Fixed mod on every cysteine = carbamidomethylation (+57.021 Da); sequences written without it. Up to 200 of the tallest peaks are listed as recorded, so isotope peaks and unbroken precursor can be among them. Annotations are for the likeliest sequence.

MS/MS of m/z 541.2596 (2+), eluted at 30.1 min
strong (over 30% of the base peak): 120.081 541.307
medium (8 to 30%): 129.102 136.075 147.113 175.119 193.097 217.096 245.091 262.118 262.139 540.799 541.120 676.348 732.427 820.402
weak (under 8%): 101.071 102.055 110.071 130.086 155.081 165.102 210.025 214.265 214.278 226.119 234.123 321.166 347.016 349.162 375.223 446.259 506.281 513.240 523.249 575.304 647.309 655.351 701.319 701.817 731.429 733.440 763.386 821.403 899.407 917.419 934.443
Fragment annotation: 147.113 (y1 +K); 262.139 (y2 +D); 375.223 (y3 +L); 446.259 (y4 +A); 575.304 (y5 +E); 676.348 (y6 +T); 763.386 (y7 +S); 820.402 (y8 +G); 934.443 (y9 +N); 262.118 (b2 +FN); 129.102 (y1-H2O); 130.086 (y1-NH3); 917.419 (y9-NH3); 245.091 (b2-NH3); 234.123 (a2); 102.055 (imm. E); 120.081 (imm. F); 821.403 (y8 M+1)
What it could be: {"FNGSTEALDK": "very high, 99%"}
Modified residues: none
Elemental formula: C46H72N12O18
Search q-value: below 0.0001
Species: Mus musculus
Precursor neutral mass: 1080.505 Da
Order taken from the database: none

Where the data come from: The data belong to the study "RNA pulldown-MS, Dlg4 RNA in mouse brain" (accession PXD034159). The sample derives from Mus musculus. Experimental condition: material: brain lysate; extract: RNA pulldown eluate (biotin elution). Peptides were generated by digestion with trypsin. The experiment used Q Exactive HF as its mass spectrometer.